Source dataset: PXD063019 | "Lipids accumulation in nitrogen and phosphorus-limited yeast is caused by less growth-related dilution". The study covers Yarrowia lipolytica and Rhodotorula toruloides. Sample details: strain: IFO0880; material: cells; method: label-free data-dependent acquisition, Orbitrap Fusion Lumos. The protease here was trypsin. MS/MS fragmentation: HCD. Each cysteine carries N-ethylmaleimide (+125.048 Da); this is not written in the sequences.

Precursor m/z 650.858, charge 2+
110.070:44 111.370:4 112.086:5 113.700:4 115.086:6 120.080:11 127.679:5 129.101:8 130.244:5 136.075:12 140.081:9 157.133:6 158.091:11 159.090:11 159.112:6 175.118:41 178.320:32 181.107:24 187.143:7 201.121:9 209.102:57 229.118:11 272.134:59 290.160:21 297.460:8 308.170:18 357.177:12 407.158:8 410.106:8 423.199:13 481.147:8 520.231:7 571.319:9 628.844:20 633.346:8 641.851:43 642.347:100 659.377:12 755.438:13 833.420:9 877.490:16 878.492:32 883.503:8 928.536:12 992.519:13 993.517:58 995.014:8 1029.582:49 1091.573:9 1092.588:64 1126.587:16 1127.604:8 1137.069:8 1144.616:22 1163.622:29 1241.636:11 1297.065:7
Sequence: RDTVVAIQGWR
Est. probability: 0.99
Lower-ranked matches: -
Chemical formula: C57H93N19O16 | Calculated monoisotopic mass: 1299.7048 Da | Explained intensity: 38% | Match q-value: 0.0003
Peak assignments: [(175.12, "y1"), (928.54, "y8"), (1029.58, "y9"), (1144.62, "y10"), (272.13, "b2"), (571.32, "b5"), (642.35, "b6"), (755.44, "b7"), (883.50, "b8"), (1126.59, "b10"), (158.09, "y1-NH3"), (1127.60, "y10-NH3"), (641.85, "parent-H2O++"), (112.09, "imm(R-NH3)"), (159.09, "imm(W)")]